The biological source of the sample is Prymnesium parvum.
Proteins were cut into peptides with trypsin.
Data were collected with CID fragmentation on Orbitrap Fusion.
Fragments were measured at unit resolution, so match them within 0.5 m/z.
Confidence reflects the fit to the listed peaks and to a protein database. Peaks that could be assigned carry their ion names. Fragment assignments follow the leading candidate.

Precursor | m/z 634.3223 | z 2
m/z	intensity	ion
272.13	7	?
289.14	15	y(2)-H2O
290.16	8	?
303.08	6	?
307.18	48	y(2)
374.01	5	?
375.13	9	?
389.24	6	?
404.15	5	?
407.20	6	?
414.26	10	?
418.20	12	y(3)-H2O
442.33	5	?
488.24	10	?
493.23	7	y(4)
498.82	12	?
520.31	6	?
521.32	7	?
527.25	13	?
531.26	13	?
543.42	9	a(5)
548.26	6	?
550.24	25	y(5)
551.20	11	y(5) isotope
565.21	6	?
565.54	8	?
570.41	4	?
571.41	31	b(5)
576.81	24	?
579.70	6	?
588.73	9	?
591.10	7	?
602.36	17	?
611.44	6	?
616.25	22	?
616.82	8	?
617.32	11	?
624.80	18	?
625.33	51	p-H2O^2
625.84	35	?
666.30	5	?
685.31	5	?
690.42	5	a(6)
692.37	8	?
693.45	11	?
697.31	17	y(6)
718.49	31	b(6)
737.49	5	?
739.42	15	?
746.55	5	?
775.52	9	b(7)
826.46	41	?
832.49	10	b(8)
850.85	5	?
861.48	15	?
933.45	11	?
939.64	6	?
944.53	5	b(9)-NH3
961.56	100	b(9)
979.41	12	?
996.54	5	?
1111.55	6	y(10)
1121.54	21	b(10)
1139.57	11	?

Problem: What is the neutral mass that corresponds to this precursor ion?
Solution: 1266.630 Da, from (m/z − 1.00728) × 2.

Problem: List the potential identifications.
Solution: RLTSIFGGEC(cam)K, probability 99%

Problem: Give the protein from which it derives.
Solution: Phosphoribulokinase, chloroplastic (PRK, Q24LS8), residues 55 to 65 (other genes whose proteins hold it: 1).

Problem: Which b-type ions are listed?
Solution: b5, b6, b7, b8, b9 and b10.

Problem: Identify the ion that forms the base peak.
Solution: m/z 961.56: b(9), the first 9 residues (RLTSIFGGE), charge 1+.